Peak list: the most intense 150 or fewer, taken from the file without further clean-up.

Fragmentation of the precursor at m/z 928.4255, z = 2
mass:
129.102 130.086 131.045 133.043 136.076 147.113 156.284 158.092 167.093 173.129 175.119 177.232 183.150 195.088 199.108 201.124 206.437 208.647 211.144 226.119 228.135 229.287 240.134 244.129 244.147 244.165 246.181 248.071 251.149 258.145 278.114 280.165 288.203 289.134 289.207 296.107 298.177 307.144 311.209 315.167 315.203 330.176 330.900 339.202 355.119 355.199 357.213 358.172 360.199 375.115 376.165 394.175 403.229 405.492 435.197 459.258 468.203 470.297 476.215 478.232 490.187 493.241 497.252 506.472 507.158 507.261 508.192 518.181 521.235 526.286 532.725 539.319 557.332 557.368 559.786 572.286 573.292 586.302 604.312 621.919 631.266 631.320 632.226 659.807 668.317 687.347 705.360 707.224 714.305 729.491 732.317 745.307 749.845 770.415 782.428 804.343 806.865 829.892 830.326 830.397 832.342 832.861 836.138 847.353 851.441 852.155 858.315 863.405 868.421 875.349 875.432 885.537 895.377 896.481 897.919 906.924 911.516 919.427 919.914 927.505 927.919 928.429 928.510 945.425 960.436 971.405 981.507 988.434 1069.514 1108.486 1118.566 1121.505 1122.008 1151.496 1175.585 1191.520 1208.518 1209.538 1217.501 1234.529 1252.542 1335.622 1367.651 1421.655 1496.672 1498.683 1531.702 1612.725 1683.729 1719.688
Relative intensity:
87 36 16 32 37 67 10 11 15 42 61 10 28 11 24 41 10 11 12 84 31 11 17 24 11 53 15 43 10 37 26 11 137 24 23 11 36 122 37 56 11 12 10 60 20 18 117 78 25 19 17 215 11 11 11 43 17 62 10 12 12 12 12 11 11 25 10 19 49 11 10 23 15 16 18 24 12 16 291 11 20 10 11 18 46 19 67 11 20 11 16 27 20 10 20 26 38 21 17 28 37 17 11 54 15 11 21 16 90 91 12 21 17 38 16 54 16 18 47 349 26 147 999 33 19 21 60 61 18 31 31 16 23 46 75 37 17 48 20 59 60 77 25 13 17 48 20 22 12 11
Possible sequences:
1) (+43.01)-SLNYC(+57.02)GHIYTPISC(+57.02)K - almost certain, 99%
Formula: C80H122N22O25S2 | Calculated mass: 1854.8393 Da | Mass error: -1.5 ppm | From protein: Ubiquitin carboxyl-terminal hydrolase 7 (USP7, Q93009) | Location: 698-712 | Precursor neutral mass: 1854.836 Da
Labelled peaks: 147.113 y1, 307.144 y2, 394.175 y3, 507.261 y4, 604.312 y5, 705.360 y6, 868.421 y7, 981.507 y8, 1118.566 y9, 559.786 y9^2, 1175.585 y10, 1335.622 y11, 668.317 y11^2, 1498.683 y12, 749.845 y12^2, 1612.725 y13, 806.865 y13^2, 863.405 y14^2, 131.045 b1, 244.129 b2, 358.172 b3, 521.235 b4, 875.349 b7, 988.434 b8, 1151.496 b9, 1252.542 b10, 129.102 y1-18, 130.086 y1-17, 289.134 y2-18, 376.165 y3-18, 586.302 y5-18, 687.347 y6-18, 226.119 b2-18, 858.315 b7-17, 971.405 b8-17, 1234.529 b10-18, 1531.702 b13-18, 330.176 a3, 493.241 a4, 847.353 a7, 960.436 a8, 919.427 prec-18^2, 919.914 prec-17^2, 928.429 prec^2, 167.093 internal GH-28, 173.129 internal IS-28, 183.150 internal PI-28, 195.088 internal GH, 199.108 internal TP, 201.124 internal IS, 211.144 internal PI, 228.135 internal LN, 248.071 internal SC(+57.02), 251.149 internal HI, 278.114 internal NY, 280.165 internal PIS-18, 298.177 internal PIS, 355.119 internal C(+57.02)GH, 468.203 internal C(+57.02)GHI, 518.181 internal YC(+57.02)GH, 133.043 immonium C(cam), 136.076 immonium Y

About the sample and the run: Sample organism: Homo sapiens. Sample conditions: clinical group: histologically normal; time: adult; material: natural killer cells; extract: basic reversed-phase peptide fractionation; method: basic reversed-phase fractionation, LTQ Orbitrap Elite; fraction: 03. Digest: trypsin. Peptides were fragmented with HCD.